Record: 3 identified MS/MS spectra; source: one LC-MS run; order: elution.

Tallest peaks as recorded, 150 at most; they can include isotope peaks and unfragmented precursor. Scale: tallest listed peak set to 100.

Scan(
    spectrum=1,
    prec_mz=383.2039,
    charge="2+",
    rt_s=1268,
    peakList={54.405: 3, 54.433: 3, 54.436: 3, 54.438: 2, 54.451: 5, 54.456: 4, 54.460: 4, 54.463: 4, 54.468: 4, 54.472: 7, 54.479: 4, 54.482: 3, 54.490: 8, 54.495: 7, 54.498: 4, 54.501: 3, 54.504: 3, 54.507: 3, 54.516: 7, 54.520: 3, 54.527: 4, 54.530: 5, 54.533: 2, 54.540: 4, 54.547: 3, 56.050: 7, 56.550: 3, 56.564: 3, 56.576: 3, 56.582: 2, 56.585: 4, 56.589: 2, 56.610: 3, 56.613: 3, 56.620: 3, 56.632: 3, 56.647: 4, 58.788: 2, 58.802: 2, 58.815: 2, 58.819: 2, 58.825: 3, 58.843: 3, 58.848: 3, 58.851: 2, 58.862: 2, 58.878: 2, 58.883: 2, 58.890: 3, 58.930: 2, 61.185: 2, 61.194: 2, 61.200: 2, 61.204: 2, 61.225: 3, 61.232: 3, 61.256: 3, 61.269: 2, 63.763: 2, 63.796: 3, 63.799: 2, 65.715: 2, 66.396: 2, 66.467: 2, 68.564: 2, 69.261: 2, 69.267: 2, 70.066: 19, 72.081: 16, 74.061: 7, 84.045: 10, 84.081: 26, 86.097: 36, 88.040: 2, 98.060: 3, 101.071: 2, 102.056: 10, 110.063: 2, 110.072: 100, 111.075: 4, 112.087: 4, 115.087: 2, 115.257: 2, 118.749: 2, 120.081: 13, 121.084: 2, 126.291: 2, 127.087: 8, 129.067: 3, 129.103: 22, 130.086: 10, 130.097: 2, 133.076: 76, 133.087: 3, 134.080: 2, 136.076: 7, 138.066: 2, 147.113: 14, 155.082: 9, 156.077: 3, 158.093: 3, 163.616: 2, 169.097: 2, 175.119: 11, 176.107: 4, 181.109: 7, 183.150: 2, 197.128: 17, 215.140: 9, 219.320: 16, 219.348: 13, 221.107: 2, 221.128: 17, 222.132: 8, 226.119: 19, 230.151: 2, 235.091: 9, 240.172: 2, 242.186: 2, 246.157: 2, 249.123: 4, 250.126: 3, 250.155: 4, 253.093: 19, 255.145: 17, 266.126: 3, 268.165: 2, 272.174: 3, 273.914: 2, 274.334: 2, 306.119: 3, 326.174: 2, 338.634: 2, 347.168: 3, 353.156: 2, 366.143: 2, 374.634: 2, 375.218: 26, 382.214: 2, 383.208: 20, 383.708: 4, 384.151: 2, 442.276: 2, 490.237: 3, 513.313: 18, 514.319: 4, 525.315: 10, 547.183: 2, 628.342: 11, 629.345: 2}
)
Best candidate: HDAGLPR, probability 0.95
Monoisotopic mass: 764.3929 Da; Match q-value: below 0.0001; Measured neutral mass: 764.393 Da; Order not fixed by the main ion series: G4-L5
Peaks accounted for: 70.066 (immonium P); 86.097 (immonium L/I); 88.040 (immonium D); 110.072 (immonium H); 111.075 (immonium H M+1); 112.087 (immonium R-NH3); 158.093 (y1-NH3); 175.119 (y1); 253.093 (b2); 255.145 (y2-NH3); 268.165 (internal GLP); 272.174 (y2); 306.119 (b3-H2O); 442.276 (y4); 513.313 (y5); 514.319 (y5 M+1); 628.342 (y6); 629.345 (y6 M+1)

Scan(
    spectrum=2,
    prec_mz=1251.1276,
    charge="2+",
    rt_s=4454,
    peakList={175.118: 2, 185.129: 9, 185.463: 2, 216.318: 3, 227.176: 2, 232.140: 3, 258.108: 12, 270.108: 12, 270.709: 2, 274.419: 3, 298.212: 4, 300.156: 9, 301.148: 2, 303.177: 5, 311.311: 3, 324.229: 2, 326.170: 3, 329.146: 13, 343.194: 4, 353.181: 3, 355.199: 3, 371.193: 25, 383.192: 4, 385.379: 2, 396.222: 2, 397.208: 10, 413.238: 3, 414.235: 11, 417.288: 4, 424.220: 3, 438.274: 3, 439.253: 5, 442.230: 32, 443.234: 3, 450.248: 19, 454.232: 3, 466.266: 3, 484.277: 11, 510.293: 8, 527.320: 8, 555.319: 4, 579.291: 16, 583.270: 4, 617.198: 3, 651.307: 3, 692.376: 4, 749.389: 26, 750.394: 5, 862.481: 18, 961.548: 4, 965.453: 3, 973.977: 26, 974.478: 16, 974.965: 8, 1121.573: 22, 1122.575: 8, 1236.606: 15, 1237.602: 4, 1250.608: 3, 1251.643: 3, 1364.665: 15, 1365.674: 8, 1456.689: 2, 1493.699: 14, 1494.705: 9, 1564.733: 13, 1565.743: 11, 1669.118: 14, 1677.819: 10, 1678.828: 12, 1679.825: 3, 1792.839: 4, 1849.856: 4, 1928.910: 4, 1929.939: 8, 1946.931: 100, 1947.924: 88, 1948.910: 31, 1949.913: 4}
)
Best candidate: LAADALPGDLAEQDC(+57.02)VLGLEFAGR, probability 0.99
Monoisotopic mass: 2500.2268 Da; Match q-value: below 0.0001; Measured neutral mass: 2500.241 Da; Order not fixed by the main ion series: L1-A2, A3-D4
Peaks accounted for: 175.118 (y1); 185.129 (b2); 232.140 (y2); 258.108 (internal EQ); 270.108 (internal PGD); 300.156 (internal DAL); 303.177 (y3); 329.146 (internal AEQ); 353.181 (b4-H2O); 371.193 (b4); 383.192 (internal LPGD); 397.208 (internal DALP); 413.238 (internal LGLE); 414.235 (a5); 424.220 (b5-H2O); 442.230 (b5); 443.234 (b5 M+1); 450.248 (y4); 454.232 (internal PGDLA); 527.320 (a6); 555.319 (b6); 579.291 (y5); 583.270 (internal PGDLAE); 692.376 (y6); 749.389 (y7); 750.394 (y7 M+1); 862.481 (y8); 961.548 (y9); 965.453 (y18-NH3(2+)); 973.977 (y18(2+)); 974.478 (y18(2+) M+1); 1121.573 (y10); 1122.575 (y10 M+1); 1236.606 (y11); 1237.602 (y11 M+1); 1364.665 (y12); 1365.674 (y12 M+1); 1493.699 (y13); 1494.705 (y13 M+1); 1564.733 (y14); 1565.743 (y14 M+1); 1677.819 (y15); 1678.828 (y15 M+1); 1679.825 (y15 M+2); 1792.839 (y16); 1849.856 (y17); 1928.910 (y18-H2O); 1929.939 (y18-NH3); 1946.931 (y18); 1947.924 (y18 M+1)

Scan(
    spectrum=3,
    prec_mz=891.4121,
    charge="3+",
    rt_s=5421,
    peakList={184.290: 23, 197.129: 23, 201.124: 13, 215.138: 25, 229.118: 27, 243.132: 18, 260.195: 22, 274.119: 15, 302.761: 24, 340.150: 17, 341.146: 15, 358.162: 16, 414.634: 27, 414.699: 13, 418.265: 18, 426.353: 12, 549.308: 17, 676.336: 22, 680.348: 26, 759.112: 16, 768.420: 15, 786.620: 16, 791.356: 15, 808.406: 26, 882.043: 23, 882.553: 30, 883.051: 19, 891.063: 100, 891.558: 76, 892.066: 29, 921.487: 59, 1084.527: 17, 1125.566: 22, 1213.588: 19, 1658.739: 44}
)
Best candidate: EIDTNMNGQVELDEYLQMMSAIK, probability 0.90
Monoisotopic mass: 2671.2179 Da; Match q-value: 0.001; From protein: Glycerol-3-phosphate dehydrogenase (Gpo1, Q7K569); Position in protein: 665-687; Measured neutral mass: 2671.214 Da; Order not fixed by the main ion series: E1-I2, T4-D13, E14-Y15, S20-A21, I22-K23
Peaks accounted for: 201.124 (y4-NH3(2+)); 215.138 (a2); 229.118 (internal ID); 243.132 (b2); 260.195 (y2); 340.150 (b3-H2O); 358.162 (b3); 418.265 (y4); 549.308 (y5); 680.348 (y6); 808.406 (y7); 921.487 (y8); 1213.588 (y10)

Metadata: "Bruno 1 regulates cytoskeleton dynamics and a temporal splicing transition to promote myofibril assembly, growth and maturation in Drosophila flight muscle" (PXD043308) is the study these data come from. The sample material stems from Drosophila melanogaster. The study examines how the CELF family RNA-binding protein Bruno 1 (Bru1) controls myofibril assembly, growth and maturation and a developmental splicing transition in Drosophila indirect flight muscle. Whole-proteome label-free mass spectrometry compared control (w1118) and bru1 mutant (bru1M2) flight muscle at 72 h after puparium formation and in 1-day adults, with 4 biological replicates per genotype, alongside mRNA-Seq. Sample conditions: material: flight muscle. The peptides come from proteins digested with trypsin. Spectra from Q Exactive HF, fragmentation method HCD.